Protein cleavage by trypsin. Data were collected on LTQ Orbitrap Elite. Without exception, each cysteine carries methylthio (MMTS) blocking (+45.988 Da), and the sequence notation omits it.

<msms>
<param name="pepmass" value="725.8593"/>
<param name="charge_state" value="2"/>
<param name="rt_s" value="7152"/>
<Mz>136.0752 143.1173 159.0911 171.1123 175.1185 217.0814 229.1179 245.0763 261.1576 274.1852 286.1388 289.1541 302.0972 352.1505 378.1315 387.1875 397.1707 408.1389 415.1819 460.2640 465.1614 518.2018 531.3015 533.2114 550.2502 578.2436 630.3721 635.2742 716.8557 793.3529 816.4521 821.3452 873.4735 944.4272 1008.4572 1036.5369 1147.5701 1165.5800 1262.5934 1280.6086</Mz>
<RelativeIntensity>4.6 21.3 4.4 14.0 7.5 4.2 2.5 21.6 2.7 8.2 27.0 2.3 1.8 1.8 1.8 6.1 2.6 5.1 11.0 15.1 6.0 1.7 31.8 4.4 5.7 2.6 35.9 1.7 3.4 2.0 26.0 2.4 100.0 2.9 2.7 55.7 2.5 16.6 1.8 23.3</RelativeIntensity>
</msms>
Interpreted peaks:
175.1185: y1 +R
274.1852: y2 +V
460.2640: y3 +W
531.3015: y4 +A
630.3721: y5 +V
816.4521: y6 +W
873.4735: y7 +G
1036.5369: y8 +Y
1165.5800: y9 +E
1280.6086: y10 +D
171.1123: b2 +GL
286.1388: b3 +D
415.1819: b4 +E
578.2436: b5 +Y
635.2742: b6 +G
821.3452: b7 +W
1147.5701: y9-H2O
1262.5934: y10-H2O
397.1707: b4-H2O
143.1173: a2
387.1875: a4
550.2502: a5
793.3529: a7
716.8557: precursor-H2O 2+
217.0814: int DE-CO
229.1179: int LD
245.0763: int DE
408.1389: int DEY
465.1614: int DEYG
136.0752: immonium Y
159.0911: immonium W
Putative IDs:
  GLDEYGWVAWVR (confidence 99%)
Mods: none; Explained intensity: 96%; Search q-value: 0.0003; Observed mass: 1449.704 Da; Residues the ladder does not order: G1-L2